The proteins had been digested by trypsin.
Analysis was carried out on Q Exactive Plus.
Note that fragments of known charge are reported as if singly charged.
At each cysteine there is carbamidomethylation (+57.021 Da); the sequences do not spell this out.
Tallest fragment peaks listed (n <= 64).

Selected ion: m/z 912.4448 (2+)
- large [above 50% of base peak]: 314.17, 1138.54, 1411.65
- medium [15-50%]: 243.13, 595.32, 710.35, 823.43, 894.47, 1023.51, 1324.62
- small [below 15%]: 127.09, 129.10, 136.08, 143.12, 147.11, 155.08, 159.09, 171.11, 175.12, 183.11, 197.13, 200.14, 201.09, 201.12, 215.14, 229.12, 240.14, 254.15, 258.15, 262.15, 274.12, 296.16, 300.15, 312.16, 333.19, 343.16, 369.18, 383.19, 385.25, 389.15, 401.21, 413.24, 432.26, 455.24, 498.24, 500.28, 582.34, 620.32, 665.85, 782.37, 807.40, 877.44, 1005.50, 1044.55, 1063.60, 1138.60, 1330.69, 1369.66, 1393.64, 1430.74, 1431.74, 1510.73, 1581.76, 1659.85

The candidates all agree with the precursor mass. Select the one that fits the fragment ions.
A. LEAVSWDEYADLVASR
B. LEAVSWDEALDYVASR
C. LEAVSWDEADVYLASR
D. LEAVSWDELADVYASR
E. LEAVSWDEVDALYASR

B, namely LEAVSWDEALDYVASR.

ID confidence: 0.99
Interpreted peaks: 136.08 = imm(Y) | 143.12 = internal AV-CO | 159.09 = imm(W) | 171.11 = internal AV | 175.12 = y1 | 201.09 = internal EA | 201.12 = internal LD-CO | 215.14 = a2 | 229.12 = internal LD | 240.14 = internal AVS-H2O | 243.13 = b2 | 258.15 = internal AVS | 262.15 = y2 | 274.12 = internal SW | 296.16 = b3-H2O | 300.15 = internal EAV | 314.17 = b3 | 333.19 = y3 | 385.25 = a4 | 389.15 = internal SWD | 413.24 = b4 | 432.26 = y4 | 500.28 = b5 | 595.32 = y5 | 710.35 = y6 | 823.43 = y7 | 877.44 = y8-NH3 | 894.47 = y8 | 1005.50 = y9-H2O | 1023.51 = y9 | 1138.54 = y10 | 1324.62 = y11 | 1393.64 = y12-H2O | 1411.65 = y12 | 1510.73 = y13 | 1581.76 = y14